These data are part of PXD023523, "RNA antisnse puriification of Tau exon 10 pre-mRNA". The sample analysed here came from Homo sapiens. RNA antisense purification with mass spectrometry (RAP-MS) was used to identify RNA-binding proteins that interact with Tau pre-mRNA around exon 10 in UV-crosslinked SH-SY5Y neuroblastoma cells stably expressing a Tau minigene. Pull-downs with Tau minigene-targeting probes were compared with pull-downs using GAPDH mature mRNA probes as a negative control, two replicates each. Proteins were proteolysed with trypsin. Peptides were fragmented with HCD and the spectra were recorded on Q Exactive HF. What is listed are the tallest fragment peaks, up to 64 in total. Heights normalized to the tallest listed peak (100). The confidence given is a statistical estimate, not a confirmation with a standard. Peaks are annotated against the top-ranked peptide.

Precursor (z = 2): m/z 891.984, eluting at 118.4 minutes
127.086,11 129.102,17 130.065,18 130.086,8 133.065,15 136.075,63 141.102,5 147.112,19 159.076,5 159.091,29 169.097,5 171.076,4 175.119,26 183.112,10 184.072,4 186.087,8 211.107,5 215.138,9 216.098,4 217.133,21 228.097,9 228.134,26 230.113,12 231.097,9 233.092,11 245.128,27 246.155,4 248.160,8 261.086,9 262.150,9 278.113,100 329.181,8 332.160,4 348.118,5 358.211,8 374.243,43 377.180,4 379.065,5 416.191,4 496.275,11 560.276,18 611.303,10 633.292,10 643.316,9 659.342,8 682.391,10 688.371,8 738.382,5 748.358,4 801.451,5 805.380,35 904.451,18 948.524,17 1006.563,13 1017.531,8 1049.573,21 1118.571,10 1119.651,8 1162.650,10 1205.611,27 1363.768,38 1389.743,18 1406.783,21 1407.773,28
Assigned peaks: y1 (175.119), y5 (688.371), y6 (801.451), y7 (948.524), y8 (1049.573), y9 (1162.650), y11 (1406.783), b2 (278.113), b3 (377.180), y11-NH3 (1389.743), b2-NH3 (261.086), internal PFL (358.211), immonium Y (136.075)
Match: YNVPFLTFINK[Carbamyl]LDR, high
Mods: carbamylation on K11
Molecular formula: C84H127N21O22
Matched intensity: 32%
Bonds covered: 8 of 13
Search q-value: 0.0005
From protein: Elongation factor G, mitochondrial (GFM1, Q96RP9)
Protein positions: 165-178
Species: Homo sapiens
Residues whose order the peaks leave open: Y1-N2, P4-F5, N10-D13